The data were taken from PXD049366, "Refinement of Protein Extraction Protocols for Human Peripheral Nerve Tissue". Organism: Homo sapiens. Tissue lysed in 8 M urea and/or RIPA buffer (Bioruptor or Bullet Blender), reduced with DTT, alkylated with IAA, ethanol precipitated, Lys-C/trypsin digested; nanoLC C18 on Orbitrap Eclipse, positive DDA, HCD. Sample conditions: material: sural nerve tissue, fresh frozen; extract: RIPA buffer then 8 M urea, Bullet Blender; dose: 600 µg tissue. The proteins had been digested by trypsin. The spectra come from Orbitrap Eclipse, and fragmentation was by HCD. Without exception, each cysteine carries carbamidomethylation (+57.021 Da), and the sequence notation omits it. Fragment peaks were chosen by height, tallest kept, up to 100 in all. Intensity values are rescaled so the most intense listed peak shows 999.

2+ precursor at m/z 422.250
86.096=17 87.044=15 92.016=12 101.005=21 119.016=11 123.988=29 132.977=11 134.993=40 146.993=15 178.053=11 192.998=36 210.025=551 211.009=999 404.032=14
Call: none found
Precursor neutral mass: 842.485 Da